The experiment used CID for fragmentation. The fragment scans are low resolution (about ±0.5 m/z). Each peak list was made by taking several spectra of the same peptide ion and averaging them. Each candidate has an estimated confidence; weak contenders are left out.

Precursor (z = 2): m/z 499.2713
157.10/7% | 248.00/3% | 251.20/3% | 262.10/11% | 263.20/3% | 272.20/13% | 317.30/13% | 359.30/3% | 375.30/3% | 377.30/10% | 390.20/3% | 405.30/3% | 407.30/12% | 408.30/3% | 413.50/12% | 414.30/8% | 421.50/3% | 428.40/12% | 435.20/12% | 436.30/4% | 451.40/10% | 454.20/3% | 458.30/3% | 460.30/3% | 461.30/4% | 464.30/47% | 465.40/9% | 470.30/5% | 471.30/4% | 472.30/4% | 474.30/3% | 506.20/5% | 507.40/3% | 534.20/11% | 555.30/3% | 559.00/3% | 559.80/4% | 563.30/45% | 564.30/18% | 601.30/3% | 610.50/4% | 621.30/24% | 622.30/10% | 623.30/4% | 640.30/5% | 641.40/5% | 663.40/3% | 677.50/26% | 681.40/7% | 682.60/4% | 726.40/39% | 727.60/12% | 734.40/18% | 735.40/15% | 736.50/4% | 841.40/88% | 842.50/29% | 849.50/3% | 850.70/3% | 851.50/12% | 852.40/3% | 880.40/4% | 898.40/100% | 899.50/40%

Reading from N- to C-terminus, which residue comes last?
It is lysine (K).

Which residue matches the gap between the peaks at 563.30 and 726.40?
The gap amounts to 163.10; the matching residue is tyrosine (Y) at residue mass 163.06.

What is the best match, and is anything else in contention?
  VGDYVFGLK (firm)

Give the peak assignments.
y3 at 317.30 | y4 at 464.30 | y5 at 563.30 | y6 at 726.40 | y7 at 841.40 | y8 at 898.40 | b2 at 157.10 | b3 at 272.20 | b4 at 435.20 | b5 at 534.20 | b6 at 681.40 | b8 at 851.50 | y8-H2O at 880.40 | b6-H2O at 663.40 | b4 isotope at 436.30 | y4 isotope at 465.40 | y5 isotope at 564.30 | b6 isotope at 682.60 | y6 isotope at 727.60 | y7 isotope at 842.50 | b8 isotope at 852.40 | y8 isotope at 899.50